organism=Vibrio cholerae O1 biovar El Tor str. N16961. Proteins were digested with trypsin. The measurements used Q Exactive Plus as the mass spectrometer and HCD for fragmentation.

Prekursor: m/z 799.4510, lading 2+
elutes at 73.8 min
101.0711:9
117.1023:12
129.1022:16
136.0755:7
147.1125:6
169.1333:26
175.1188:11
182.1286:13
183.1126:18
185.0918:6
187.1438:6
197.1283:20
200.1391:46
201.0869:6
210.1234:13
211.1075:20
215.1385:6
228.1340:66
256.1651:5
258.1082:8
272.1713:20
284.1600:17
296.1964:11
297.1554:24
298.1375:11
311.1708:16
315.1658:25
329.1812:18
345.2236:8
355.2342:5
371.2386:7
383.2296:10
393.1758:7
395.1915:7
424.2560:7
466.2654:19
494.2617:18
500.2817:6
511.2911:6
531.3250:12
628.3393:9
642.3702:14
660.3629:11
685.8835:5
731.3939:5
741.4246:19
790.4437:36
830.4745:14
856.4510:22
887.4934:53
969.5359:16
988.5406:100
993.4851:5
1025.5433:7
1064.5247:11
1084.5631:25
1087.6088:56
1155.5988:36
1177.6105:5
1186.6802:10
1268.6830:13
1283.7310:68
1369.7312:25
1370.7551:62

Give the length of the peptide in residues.
The peptide has 16 residues.

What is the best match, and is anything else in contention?
QVSPVVTGGLESVGIR (confidence 99%)

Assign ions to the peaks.
988.54	y_10
1283.73	y_13
228.13	b_2
1370.76	y_14
1087.61	y_11
887.49	y_9
200.14	a_2
790.44	prec-H2O(2+)
169.13	int(PV-CO)
315.17	b_3
297.16	b_3-H2O
197.13	int(PV)
211.11	b_2-NH3
329.18	int(TGGL)
494.26	b_5-NH3
284.16	int(VSP)
642.37	y_13(2+)
830.47	y_8
210.12	b_2-H2O
531.33	y_5
175.12	y_1
296.20	int(PVV)
660.36	y_6
298.14	b_3-NH3
383.23	int(VSPV)
1186.68	y_12
101.07	a_1
345.22	y_3
395.19	b_4-NH3
185.09	int(SP)
511.29	b_5
685.88	y_14(2+)